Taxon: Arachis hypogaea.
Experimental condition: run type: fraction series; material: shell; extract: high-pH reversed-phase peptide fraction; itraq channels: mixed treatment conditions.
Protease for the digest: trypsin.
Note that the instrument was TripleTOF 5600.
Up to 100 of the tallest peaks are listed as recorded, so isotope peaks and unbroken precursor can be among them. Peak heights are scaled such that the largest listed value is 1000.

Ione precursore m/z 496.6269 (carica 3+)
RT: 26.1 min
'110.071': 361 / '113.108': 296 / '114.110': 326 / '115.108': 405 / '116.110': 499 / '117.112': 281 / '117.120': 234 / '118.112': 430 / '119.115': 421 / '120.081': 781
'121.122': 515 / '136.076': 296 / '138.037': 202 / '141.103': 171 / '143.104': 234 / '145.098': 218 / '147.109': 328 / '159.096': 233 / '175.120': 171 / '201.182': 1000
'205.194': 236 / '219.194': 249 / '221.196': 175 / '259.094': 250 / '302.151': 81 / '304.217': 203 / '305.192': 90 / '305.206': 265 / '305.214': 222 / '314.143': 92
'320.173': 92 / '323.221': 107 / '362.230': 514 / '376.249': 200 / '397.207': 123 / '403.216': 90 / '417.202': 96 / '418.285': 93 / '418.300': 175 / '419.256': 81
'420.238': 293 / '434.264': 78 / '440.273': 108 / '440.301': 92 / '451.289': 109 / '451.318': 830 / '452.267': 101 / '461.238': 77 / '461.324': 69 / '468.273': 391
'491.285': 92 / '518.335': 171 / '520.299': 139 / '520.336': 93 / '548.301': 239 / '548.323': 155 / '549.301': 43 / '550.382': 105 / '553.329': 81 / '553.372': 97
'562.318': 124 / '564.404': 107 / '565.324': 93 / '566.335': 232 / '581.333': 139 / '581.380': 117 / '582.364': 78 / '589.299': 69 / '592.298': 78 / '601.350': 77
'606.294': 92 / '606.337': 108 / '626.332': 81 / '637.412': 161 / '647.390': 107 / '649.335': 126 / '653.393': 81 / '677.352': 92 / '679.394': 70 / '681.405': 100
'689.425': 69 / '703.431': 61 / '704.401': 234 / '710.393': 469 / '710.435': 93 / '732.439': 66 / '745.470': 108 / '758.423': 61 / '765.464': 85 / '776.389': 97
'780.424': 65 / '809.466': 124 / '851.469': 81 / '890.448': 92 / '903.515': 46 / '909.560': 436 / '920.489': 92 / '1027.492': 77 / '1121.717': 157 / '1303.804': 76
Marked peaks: y1+ +K[iTRAQ8plex] 451.318; y2+ +V 550.382; y3+ +S 637.412; b1+ +[iTRAQ8plex]-G 362.230; b2+ +W 548.323; b3+ +V 647.390; b4+ +G 704.401; b5+ +F 851.469; b6-H2O+ 920.489; a2+ 520.336; tag ion 305.214; reporter 113.108; reporter 114.110; reporter 115.108; reporter 116.110; reporter 117.112; reporter 117.120; reporter 118.112; reporter 119.115; reporter 121.122
Proposed peptides: {"[iTRAQ8plex]-GWVGFSVK[iTRAQ8plex]": "99%"}
Chemical formula: C57[13C]14H110N16[15N]2O16
Precursor error: -11.3 ppm
Bonds covered: 7 of 7
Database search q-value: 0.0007
Neutral mass: 1486.859 Da